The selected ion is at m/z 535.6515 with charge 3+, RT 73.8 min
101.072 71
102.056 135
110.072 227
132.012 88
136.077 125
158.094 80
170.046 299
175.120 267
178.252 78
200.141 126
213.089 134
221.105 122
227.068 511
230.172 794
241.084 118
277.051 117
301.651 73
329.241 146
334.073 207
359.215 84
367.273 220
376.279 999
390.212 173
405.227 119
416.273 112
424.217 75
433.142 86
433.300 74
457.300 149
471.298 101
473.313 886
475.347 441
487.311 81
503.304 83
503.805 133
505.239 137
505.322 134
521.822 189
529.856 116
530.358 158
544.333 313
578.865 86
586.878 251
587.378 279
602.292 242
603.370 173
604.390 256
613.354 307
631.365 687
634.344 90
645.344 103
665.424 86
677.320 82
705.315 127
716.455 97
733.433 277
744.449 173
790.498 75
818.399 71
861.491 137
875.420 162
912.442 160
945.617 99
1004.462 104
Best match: [TMT6plex]-VSQSIQEEVK[TMT6plex]
Reliability: 99%
Not ruled out: nothing close
Calculated mass: 1603.9187 Da
Matched intensity: 40%
Backbone bonds with an ion: 9 of 9
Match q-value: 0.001
From protein: Uncharacterized protein (Dhaf_3409, B8FPJ5)
Organism: Desulfitobacterium hafniense
Residues the ladder does not order: none
Peak annotations:
m/z 101.072: Imm-Q
m/z 102.056: Imm-E
m/z 230.172: intact tag
m/z 329.241: b1
m/z 376.279: y1
m/z 416.273: b2
m/z 475.347: y2
m/z 544.333: b3
m/z 603.370: a4
m/z 604.390: y3
m/z 613.354: b4-H2O
m/z 631.365: b4
m/z 716.455: a5
m/z 733.433: y4
m/z 744.449: b5
m/z 861.491: y5

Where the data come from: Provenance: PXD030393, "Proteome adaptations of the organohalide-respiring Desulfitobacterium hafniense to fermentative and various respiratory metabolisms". This one is from Desulfitobacterium hafniense DCB-2. Experimental condition: strain: DCB-2; material: cells; extract: OFF-Gel peptide fraction; fraction: 02. The digest was prepared with trypsin. MS/MS on Orbitrap Fusion Lumos, fragmentation by HCD.